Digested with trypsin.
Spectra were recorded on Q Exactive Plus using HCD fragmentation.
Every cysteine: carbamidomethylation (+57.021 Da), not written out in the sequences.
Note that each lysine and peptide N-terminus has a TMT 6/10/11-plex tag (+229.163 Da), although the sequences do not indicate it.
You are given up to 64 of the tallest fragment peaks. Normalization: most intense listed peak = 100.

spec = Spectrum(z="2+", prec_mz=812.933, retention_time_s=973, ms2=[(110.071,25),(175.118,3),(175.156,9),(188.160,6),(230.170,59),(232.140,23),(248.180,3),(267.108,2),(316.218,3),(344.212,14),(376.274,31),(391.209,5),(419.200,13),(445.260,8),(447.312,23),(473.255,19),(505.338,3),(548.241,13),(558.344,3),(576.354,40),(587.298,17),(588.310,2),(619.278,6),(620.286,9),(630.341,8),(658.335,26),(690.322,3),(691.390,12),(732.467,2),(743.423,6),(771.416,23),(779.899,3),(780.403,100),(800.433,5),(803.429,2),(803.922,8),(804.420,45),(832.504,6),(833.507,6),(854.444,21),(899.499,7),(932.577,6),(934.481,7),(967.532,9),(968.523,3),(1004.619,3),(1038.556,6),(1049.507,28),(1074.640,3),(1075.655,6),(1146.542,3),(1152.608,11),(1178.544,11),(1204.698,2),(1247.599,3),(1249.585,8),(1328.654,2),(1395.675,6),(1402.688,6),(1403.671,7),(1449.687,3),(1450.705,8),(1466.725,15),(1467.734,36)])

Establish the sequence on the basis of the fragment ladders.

Precursor: m/z 812.933; charge: 2+; neutral mass: 1623.851 Da.

y ladder, read from the C-terminal end, beginning with water plus a proton (19.018):
y1 376.274: +357.256 = K(+229.16)
y2 447.312: +71.038 = A
y3 576.354: +129.042 = E
y5 854.444: +278.090 = a gap that may be D + Y, or F + M, or M + M(+15.99) (this step gives no order)
y6 967.532: +113.088 = L/I
y7 1038.556: +71.024 = A
y8 1152.608: +114.052 = N
The gap from the last y ion to the whole peptide (MH+) is 472.25, which corresponds to a gap that may be D + Q, or E + N, or G + W, after taking off the terminal +229.16 (this step gives no order)

Reading from the N-terminal end, the b series starts at a proton (1.007):
b1 344.212: +343.205 = N with the terminal +229.16
b2 473.255: +129.043 = E
b3 587.298: +114.043 = N
b4 658.335: +71.037 = A
b5 771.416: +113.081 = L/I
b6 934.481: +163.065 = Y
b7 1049.507: +115.026 = D
b8 1178.544: +129.037 = E
b9 1249.585: +71.041 = A
(MH+ - H2O) less the final b ion: 357.26 = K(+229.16)

Answer: the peptide is NENALYDEAK, with calculated mass 1623.851 Da. Telling L from I takes more than these masses.

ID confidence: confident
Annotation:
376.274  y1
447.312  y2
576.354  y3
854.444  y5
967.532  y6
1038.556  y7
1152.608  y8
344.212  b1
473.255  b2
587.298  b3
658.335  b4
771.416  b5
934.481  b6
1049.507  b7
1178.544  b8
1249.585  b9
558.344  y3-H2O
316.218  a1
445.260  a2
630.341  a4
743.423  a5
803.922  prec-H2O²⁺
804.420  prec-NH3²⁺
230.170  whole tag